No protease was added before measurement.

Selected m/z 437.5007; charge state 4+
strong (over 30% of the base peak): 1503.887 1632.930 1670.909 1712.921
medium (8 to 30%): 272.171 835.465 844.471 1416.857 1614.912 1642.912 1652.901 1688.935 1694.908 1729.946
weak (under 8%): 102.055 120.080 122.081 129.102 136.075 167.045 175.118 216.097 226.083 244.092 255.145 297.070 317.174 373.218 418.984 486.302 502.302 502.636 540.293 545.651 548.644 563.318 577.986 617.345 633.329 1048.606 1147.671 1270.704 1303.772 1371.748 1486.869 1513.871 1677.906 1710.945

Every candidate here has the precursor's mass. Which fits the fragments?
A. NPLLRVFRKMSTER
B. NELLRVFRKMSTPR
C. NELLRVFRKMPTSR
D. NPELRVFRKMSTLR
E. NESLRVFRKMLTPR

Answer: E
Number of matched b and y ions: 2 for A, 6 for B, 4 for C, 2 for D and 12 for E.

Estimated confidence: 99%
Ion assignments: y12 (1503.887), y13 (1632.930), y11 (1416.857), y13-H2O (1614.912), y2 (272.171), y10 (1303.772), y9 (1147.671), y12-NH3 (1486.869), y3 (373.218), y8 (1048.606), y4 (486.302), imm. F (120.080), a2 (216.097), imm. E (102.055), y1 (175.118), y5 (617.345), b2-H2O (226.083), y2-NH3 (255.145), b2 (244.092)